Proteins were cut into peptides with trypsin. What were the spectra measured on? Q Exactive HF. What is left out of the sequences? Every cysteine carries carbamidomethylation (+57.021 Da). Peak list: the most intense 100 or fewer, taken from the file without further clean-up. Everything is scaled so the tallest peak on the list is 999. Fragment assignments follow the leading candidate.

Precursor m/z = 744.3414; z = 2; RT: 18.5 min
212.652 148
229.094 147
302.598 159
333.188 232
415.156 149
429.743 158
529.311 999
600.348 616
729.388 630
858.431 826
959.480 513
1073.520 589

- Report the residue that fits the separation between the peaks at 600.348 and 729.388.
  Between the peaks lies a gap of 129.040, matching glutamate (E), for which the residue mass is 129.043.

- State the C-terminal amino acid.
  R, arginine.

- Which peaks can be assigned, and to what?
  333.188 y3+ +ASR, 529.311 y5+ +PV, 600.348 y6+ +A, 729.388 y7+ +E, 858.431 y8+ +E, 959.480 y9+ +T, 1073.520 y10+ +N, 229.094 b3+ +NGG, 415.156 b5+ +GE

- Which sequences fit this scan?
  1. NGGGENTEEAPVASR, 99%

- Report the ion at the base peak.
  The annotation at m/z 529.311 is y5+, which stands for the last 5 residues (PVASR), charge 1+.

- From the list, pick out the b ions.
  b3 and b5.